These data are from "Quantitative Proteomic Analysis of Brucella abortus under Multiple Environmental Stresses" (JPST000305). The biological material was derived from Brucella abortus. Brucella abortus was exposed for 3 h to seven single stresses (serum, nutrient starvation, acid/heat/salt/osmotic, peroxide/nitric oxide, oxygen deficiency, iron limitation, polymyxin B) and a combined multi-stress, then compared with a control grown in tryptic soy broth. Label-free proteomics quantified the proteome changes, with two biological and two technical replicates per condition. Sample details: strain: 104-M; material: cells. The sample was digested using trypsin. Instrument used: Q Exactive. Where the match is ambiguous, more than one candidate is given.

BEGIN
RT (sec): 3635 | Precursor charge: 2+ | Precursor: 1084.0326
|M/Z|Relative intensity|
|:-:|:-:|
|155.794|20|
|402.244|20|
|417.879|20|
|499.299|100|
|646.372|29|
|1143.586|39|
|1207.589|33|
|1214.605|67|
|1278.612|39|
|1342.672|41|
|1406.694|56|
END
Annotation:
402.244	y4
499.299	y5
646.372	y6
1143.586	y11-CH4SO
1207.589	y11
1278.612	y12
1342.672	y13-CH4SO
1406.694	y13
Peptide call: VYGLDNVQAGEM(+15.99)VEFPGGIR
Est. probability: 90%
Formula: C95H147N25O31S
Monoisotopic mass: 2166.0416 Da
Error: +4.2 ppm
Share of listed intensity explained: 77%
Backbone bonds with an ion: 6 of 19
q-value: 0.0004